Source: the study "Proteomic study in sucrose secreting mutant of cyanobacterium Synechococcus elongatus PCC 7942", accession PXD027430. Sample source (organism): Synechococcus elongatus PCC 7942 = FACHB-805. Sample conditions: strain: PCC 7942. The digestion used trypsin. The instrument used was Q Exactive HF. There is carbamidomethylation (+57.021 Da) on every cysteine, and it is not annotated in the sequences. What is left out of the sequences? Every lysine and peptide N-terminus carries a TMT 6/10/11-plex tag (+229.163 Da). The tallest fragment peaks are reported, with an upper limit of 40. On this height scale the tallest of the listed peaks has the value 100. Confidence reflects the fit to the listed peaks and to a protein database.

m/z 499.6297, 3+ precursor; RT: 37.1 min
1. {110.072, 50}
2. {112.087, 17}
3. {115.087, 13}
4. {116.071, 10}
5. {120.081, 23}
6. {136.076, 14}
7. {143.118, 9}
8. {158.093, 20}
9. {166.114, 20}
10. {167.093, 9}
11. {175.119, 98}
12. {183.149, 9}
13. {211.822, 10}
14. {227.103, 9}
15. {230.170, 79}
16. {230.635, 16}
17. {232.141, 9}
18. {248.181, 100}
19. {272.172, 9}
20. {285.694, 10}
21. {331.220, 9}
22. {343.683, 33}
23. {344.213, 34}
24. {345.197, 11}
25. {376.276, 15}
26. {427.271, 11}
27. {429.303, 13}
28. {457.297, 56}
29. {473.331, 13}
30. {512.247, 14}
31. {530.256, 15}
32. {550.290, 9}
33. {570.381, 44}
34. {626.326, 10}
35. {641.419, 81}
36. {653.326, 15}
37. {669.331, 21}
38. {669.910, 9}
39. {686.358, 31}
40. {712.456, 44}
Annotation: 175.119 = y(1)+ +R, 331.220 = y(2)+ +R, 166.114 = y(2)++, 230.635 = y(3)++ +E, 686.358 = y(5)+ +PE, 343.683 = y(5)++, 344.213 = b(1)+ +N, 457.297 = b(2)+ +I, 570.381 = b(3)+ +L, 641.419 = b(4)+ +A, 712.456 = b(5)+ +A, 158.093 = y(1)-NH3+, 669.331 = y(5)-NH3+, 429.303 = a(2)+, 227.103 = int PE, 512.247 = int PEER, 112.087 = immonium R-NH3, 230.170 = tag ion
Best hit: NILAAVPEERR
Certainty: near certain, 99%
Modifications: only the fixed ones | Molecular formula: C62[13C]4H114N19[15N]O19 | Precursor mass error: -0.1 ppm | Backbone bonds with an ion: 9 of 10 | Measured neutral mass: 1495.867 Da | Residues the ladder does not order: P7-E8